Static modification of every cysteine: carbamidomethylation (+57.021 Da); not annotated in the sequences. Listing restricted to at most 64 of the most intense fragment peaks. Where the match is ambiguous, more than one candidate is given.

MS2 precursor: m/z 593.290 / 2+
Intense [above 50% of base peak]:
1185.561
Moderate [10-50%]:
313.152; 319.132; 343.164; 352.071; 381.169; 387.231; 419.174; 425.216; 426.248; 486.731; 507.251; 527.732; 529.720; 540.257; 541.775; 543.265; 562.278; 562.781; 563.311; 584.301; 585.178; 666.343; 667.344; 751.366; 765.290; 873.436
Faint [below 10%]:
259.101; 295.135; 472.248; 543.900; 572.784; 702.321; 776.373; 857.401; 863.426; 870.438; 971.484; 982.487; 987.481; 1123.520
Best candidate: TPNPDVLCNR
Probability correct: 90%
Modifications: only the fixed ones
Elemental formula: C48H80N16O17S
Monoisotopic mass: 1184.5608 Da
Matched intensity: 13%
Cleavages seen: 4 of 9
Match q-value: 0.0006
Protein match: tRNA-specific 2-thiouridylase MnmA (mnmA, A5FHA9)
Location: 93-102
Protein's organism: Flavobacterium johnsoniae
Measured neutral mass: 1184.565 Da
Order taken from the database: T1-P2, D5-V6, L7-R10
Ion assignments:
ion	m/z
b3-H2O	295.135
b3	313.152
y4	562.278
y6	776.373
y7	873.436
y8	987.481

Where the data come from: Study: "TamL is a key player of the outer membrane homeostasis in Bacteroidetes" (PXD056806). The biological source of the sample is Flavobacterium johnsoniae. The sample: medium: CYE medium. Protein cleavage by trypsin. The instrument was timsTOF Pro.